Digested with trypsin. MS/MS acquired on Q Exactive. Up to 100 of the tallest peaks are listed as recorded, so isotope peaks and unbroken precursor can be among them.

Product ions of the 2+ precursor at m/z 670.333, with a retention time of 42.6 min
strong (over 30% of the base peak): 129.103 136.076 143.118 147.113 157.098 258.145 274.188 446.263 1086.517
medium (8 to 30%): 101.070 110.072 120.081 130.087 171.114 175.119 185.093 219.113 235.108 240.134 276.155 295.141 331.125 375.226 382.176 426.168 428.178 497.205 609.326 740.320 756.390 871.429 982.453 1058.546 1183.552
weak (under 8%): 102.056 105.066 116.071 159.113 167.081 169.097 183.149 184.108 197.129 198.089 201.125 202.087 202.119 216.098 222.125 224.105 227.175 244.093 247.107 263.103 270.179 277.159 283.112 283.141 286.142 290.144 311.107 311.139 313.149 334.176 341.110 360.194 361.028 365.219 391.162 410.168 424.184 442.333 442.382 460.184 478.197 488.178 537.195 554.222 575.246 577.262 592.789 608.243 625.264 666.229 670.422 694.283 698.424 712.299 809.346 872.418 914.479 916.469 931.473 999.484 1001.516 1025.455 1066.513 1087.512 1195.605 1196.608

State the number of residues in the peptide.
12 residues.

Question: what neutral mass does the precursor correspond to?
1338.651 Da, i.e. (m/z − 1.00728) × 2.

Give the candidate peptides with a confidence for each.
GVPSQDFYAVEK
ID confidence: 99%

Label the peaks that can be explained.
- y1, 147.113
- y2, 276.155
- y3, 375.226
- y4, 446.263
- y5, 609.326
- y6, 756.390
- y7, 871.429
- y8, 999.484
- y9, 1086.517
- y10, 1183.552
- b2, 157.098
- y1-NH3, 130.087
- y2-H2O, 258.145
- y8-NH3, 982.453
- a2, 129.103
- int(AV-CO), 143.118
- int(PS-H2O), 167.081
- int(AV), 171.114
- int(PS), 185.093
- int(VP), 197.129
- int(SQ-H2O), 198.089
- int(SQ), 216.098
- int(YA), 235.108
- int(QD), 244.093
- int(DF), 263.103
- int(PSQ-H2O), 295.141
- int(FY), 311.139
- int(PSQ), 313.149
- int(SQD), 331.125
- int(YAV), 334.176
- int(FYA), 382.176
- int(QDF), 391.162
- int(DFY), 426.168
- int(PSQD), 428.178
- int(SQDF), 478.197
- int(DFYA), 497.205
- int(QDFY), 554.222
- int(PSQDF), 575.246
- Q immonium, 101.070
- E immonium, 102.056
- F immonium, 120.081
- Y immonium, 136.076
- y2 isotope, 277.159
- y9 isotope, 1087.512

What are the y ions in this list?
y1, y2, y3, y4, y5, y6, y7, y8, y9 and y10.

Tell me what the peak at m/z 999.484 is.
Peak m/z 999.484 -> y8: the last 8 residues (QDFYAVEK), charge 1+.